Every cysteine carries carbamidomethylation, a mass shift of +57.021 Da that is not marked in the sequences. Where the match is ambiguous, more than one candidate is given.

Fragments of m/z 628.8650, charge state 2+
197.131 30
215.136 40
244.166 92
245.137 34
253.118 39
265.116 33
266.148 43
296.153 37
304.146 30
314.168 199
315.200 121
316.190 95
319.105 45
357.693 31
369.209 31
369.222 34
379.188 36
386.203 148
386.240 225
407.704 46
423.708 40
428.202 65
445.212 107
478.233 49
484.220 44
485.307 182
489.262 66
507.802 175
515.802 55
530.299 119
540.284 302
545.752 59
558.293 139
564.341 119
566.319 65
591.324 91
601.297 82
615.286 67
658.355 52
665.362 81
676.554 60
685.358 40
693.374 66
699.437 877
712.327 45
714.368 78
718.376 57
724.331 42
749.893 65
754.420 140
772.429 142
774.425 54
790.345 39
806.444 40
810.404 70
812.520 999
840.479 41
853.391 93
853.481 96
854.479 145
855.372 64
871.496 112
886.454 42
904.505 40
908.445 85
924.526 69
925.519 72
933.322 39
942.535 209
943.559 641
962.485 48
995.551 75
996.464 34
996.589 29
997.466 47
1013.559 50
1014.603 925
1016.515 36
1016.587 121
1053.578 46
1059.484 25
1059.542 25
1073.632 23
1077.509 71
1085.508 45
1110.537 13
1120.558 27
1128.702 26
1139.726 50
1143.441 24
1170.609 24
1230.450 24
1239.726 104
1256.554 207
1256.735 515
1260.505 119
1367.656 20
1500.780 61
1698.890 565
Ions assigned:
  812.520 y7+
  1014.603 y9+
  699.437 y6+
  943.559 y8+
  540.284 b5-H2O+
  386.240 y4+
  942.535 b8+
  314.168 b3+
  485.307 y5+
  507.802 y9++
  854.479 b7-NH3+
  772.429 b6+
  754.420 b6-H2O+
  558.293 b5+
  315.200 y3+
  530.299 a5+
  564.341 y10++
  871.496 b7+
  445.212 b4+
  853.481 b7-H2O+
  244.166 y2+
  995.551 b9-H2O+
  925.519 b8-NH3+
  924.526 b8-H2O+
  1013.559 b9+
  215.136 a2+
  369.209 y4-NH3+
Sequence: EIAMIK(hib)VAAPK (prob. 0.90)
Molecular formula: C57H101N13O16S
Error: -4.4 ppm
Matched intensity: 57%
Protein: Acyl-CoA dehydrogenase family member 11 (Acad11, Q80XL6)
Residues the ladder does not order: P10-K11

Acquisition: Derived from Mus musculus. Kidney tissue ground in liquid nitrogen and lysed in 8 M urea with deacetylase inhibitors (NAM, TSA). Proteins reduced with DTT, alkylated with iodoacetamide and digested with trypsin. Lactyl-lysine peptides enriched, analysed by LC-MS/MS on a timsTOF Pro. Conditions of this sample: material: kidney. The digestion used trypsin. Tandem mass spectra were obtained on timsTOF Pro. Note that fragments of known charge are reported as if singly charged.